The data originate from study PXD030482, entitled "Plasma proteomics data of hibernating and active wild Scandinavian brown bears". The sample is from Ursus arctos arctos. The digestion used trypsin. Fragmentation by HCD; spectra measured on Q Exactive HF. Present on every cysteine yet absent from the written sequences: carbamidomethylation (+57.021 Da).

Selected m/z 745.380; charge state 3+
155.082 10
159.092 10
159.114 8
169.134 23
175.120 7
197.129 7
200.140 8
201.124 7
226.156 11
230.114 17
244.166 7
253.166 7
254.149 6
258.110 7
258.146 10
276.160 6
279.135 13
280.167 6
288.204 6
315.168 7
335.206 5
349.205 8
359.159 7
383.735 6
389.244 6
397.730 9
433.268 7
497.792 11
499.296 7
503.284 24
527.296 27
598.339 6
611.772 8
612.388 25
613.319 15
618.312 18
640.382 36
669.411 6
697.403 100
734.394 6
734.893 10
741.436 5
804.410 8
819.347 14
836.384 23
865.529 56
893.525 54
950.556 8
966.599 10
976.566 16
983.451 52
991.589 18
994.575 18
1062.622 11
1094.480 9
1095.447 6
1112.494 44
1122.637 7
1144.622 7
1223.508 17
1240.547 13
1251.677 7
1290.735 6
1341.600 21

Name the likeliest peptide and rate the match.
#1 LREQIGPVTQEFW[Dioxidation]DNLEK (90%)

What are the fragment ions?
| m/z | ion |
|---|---|
| 155.082 | internal-GP |
| 159.092 | W immonium |
| 169.134 | internal-PV-CO |
| 197.129 | internal-PV |
| 201.124 | internal-VT |
| 230.114 | internal-TQ |
| 253.166 | b2-NH3 |
| 254.149 | internal-GPV |
| 258.110 | internal-EQ |
| 258.146 | y2-H2O |
| 276.160 | y2 |
| 349.205 | b6++ |
| 359.159 | internal-TQE |
| 389.244 | y3 |
| 397.730 | b7++ |
| 497.792 | b9++ |
| 503.284 | y4 |
| 527.296 | b4 |
| 611.772 | y9-H2O++ |
| 612.388 | a5 |
| 618.312 | y5 |
| 640.382 | b5 |
| 669.411 | a6 |
| 697.403 | b6 |
| 836.384 | y6 |
| 865.529 | a8 |
| 893.525 | b8 |
| 976.566 | b9-H2O |
| 983.451 | y7 |
| 994.575 | b9 |
| 1094.480 | y8-H2O |
| 1112.494 | y8 |
| 1122.637 | b10 |
| 1240.547 | y9 |
| 1251.677 | b11 |
| 1341.600 | y10 |

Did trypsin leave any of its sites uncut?
No cut occurred after R2, so the count is 1.

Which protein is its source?
Apolipoprotein A-I (APOA1, A0A452S0P0, Ursus americanus), residues 83 to 100 (other genes whose proteins hold it: 1).

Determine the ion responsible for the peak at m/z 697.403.
m/z 697.403 is identified as b6, representing the first 6 residues (LREQIG), charge 1+.